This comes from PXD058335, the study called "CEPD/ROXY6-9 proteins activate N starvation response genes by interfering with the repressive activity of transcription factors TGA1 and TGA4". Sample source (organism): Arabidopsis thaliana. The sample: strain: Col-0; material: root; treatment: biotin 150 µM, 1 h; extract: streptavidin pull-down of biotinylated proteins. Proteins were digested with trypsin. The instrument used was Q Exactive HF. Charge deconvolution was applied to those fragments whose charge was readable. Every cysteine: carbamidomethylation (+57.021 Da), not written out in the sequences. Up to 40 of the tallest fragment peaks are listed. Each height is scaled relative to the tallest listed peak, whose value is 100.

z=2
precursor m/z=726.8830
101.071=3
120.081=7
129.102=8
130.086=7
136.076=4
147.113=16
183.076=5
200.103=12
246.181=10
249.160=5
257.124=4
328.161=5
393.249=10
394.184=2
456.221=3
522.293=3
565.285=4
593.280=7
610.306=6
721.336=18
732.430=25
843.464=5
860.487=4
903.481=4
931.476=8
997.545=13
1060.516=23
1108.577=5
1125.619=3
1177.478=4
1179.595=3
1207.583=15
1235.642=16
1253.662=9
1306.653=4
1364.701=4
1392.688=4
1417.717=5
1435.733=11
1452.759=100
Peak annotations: 147.113 (y1), 246.181 (y2), 393.249 (y3), 522.293 (y4), 732.430 (y6), 860.487 (y7), 997.545 (y8), 1253.662 (y10), 200.103 (b2), 328.161 (b3), 456.221 (b4), 593.280 (b5), 721.336 (b6), 931.476 (b8), 1060.516 (b9), 1207.583 (b10), 1306.653 (b11), 129.102 (y1-18), 130.086 (y1-17), 843.464 (y7-17), 1108.577 (y9-17), 1235.642 (y10-18), 1364.701 (y11-17), 183.076 (b2-17), 565.285 (a5), 903.481 (a8), 1179.595 (a10), 1452.759 (precursor), 257.124 (internal QQ), 394.184 (internal QQH), 101.071 (Q immonium), 120.081 (F immonium)
Peptide call: AQQQHQPLEFVK
Certainty: confident, 99%
Close rivals: n/a
Molecular formula: C65H101N19O19
Calculated monoisotopic mass: 1451.7521 Da
Matched intensity: 89%
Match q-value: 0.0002
Measured neutral mass: 1451.751 Da
Order not fixed by the main ion series: A1-Q2, P7-L8